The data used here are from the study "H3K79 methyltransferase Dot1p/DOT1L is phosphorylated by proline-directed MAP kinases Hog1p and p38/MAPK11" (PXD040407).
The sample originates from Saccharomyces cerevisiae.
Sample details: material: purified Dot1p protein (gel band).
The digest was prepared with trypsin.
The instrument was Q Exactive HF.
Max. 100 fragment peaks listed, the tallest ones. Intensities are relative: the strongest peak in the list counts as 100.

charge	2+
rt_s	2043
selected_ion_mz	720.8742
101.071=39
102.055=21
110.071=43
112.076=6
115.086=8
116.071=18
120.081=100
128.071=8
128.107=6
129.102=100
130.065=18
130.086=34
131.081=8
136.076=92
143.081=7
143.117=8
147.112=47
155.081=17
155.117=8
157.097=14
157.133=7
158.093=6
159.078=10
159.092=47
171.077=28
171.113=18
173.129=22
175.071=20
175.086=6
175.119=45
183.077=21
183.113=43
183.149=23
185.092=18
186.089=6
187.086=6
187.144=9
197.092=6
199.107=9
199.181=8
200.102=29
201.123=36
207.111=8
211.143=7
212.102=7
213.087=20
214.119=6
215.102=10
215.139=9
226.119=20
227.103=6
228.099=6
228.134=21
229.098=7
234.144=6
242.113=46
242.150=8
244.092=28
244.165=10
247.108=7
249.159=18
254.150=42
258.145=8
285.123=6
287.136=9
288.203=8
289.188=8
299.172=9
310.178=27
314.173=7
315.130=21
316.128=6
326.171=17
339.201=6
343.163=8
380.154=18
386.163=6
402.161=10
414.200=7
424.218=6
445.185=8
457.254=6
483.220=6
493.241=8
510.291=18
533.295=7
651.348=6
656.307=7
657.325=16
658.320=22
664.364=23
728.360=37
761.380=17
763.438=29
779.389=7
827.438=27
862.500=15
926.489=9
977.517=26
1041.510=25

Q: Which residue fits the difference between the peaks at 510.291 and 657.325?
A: Gap: 147.034 | Match: methionine (M) with oxidation | Residue mass: 147.035

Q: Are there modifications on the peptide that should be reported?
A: Yes, specifically oxidation on M9.

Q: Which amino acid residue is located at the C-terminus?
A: Lysine (K)

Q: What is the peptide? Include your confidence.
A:
1. LSAQDVVAM[+15.9949]SLYK: 0.99

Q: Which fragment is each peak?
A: 129.10 [y1-H2O+], 136.08 [imm. Y], 147.11 [y1+], 183.11 [b2-H2O+], 254.15 [b3-H2O+], 101.07 [imm. Q], 728.36 [y6+], 201.12 [b2+], 130.09 [y1-NH3+], 763.44 [y7-CH4SO+], 310.18 [y2+], 827.44 [y7+], 1041.51 [y9+], 664.36 [y6-CH4SO+], 173.13 [a2+], 315.13 [internal AQD], 510.29 [y4+], 657.33 [y5+], 862.50 [y8-CH4SO+], 244.17 [a3+], 402.16 [internal SAQD], 287.14 [internal SAQ], 926.49 [y8+], 343.16 [internal QDV], 414.20 [internal AQDV], 314.17 [internal DVV]